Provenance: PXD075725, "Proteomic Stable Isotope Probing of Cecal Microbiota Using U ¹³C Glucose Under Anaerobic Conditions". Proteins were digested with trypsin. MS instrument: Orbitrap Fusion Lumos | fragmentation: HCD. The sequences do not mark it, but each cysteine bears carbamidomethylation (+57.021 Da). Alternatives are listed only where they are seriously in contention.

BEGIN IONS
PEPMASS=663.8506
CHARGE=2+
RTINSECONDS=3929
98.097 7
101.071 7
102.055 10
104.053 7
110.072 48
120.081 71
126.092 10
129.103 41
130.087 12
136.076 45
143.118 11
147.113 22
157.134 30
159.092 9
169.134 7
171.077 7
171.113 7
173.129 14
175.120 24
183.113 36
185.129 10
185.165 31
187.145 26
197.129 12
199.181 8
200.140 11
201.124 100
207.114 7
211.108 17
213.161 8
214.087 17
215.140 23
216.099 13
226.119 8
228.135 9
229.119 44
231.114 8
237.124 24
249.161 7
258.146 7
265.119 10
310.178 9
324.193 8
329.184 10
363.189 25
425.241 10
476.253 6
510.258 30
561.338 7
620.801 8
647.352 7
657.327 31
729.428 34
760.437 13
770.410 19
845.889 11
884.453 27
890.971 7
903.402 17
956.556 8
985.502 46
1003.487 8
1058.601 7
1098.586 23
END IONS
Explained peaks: {"147.113": "y1 +K", "363.189": "y3 +SE", "510.258": "y4 +F", "657.327": "y5 +F", "770.410": "y6 +L", "884.453": "y7 +N", "985.502": "y8 +T", "1098.586": "y9 +I", "229.119": "b2 +EV", "129.103": "y1-H2O", "130.087": "y1-NH3", "258.146": "y2-H2O", "211.108": "b2-H2O", "324.193": "b3-H2O", "425.241": "b4-H2O", "102.055": "a1", "201.124": "a2", "185.165": "int. VI-CO", "187.145": "int. IT-CO", "197.129": "int. IT-H2O", "200.140": "int. NL-CO", "213.161": "int. VI", "215.140": "int. IT", "216.099": "int. TN", "228.135": "int. NL", "329.184": "int. ITN", "476.253": "int. TNLF", "120.081": "immonium F"}
Sequences that fit:
1. EVITNLFFSEK, probability 0.99
Molecular formula: C62H95N13O19 | Calculated mass: 1325.6867 Da | Matched intensity: 58% | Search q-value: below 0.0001 | Measured neutral mass: 1325.687 Da